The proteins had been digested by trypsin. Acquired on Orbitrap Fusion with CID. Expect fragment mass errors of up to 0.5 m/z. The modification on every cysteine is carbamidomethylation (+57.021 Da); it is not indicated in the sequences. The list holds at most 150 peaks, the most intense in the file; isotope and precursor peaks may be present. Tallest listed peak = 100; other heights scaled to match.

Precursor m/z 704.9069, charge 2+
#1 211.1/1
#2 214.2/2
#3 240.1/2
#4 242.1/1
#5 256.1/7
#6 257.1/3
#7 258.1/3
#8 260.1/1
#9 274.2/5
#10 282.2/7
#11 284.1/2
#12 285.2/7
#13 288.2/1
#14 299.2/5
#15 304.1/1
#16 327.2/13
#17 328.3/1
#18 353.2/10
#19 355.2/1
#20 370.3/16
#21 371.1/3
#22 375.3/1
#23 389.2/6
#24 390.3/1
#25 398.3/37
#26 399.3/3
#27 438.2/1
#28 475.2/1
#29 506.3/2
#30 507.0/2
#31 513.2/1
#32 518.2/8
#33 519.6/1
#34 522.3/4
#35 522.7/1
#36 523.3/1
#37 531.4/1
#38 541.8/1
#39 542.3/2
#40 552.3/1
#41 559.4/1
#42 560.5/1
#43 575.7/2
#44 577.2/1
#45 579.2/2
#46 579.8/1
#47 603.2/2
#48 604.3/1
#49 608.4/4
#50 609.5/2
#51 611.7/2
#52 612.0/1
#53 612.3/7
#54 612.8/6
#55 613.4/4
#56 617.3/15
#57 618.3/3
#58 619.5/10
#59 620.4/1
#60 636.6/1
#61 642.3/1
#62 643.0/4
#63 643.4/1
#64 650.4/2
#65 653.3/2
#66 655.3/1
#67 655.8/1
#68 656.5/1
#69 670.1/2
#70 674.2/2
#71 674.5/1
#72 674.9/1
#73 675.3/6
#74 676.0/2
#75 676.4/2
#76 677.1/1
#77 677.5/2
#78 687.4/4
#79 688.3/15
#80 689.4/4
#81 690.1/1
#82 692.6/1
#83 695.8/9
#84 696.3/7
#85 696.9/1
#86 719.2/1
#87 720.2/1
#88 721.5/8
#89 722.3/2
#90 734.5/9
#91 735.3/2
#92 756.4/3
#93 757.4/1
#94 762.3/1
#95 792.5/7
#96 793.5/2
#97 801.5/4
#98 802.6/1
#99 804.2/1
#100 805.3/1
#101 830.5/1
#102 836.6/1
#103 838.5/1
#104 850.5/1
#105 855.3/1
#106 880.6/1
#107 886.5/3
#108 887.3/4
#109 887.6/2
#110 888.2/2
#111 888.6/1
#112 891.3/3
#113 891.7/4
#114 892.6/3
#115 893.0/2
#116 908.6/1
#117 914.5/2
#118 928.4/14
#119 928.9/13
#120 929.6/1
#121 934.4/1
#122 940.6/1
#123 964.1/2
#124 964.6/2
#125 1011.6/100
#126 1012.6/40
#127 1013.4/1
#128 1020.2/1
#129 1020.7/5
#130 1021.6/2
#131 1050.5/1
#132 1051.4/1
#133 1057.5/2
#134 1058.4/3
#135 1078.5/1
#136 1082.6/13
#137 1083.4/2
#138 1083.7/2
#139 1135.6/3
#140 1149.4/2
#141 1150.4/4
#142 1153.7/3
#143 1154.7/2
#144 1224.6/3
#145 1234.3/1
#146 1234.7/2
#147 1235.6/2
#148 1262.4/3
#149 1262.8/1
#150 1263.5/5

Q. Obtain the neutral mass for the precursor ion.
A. From (m/z − 1.00728) × 2 we get 1407.799 Da.

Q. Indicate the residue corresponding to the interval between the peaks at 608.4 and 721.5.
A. The gap amounts to 113.1; the matching residue is leucine or isoleucine (L/I) at residue mass 113.1.

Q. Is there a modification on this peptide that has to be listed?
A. No modifications to list.

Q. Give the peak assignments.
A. 274.2: y2, 389.2: y3, 518.2: y4, 617.3: y5, 688.3: y6, 801.5: y7, 1011.6: y9, 506.3: y9^2, 1082.6: y10, 1153.7: y11, 1224.6: y12, 612.8: y12^2, 327.2: b4, 398.3: b5, 608.4: b7, 721.5: b8, 792.5: b9, 1020.7: b11, 1234.7: b13, 299.2: a4, 370.3: a5, 695.8: precursor-H2O^2, 390.3: y3+i, 399.3: b5+i, 609.5: b7+i, 618.3: y5+i, 689.4: y6+i, 722.3: b8+i, 793.5: b9+i, 802.6: y7+i, 1012.6: y9+i, 1021.6: b11+i, 1083.4: y10+i, 1154.7: y11+i, 1235.6: b13+i

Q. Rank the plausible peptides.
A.
- ALAAAPLLAVEDVR - high, 99%

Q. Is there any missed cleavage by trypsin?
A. No, none.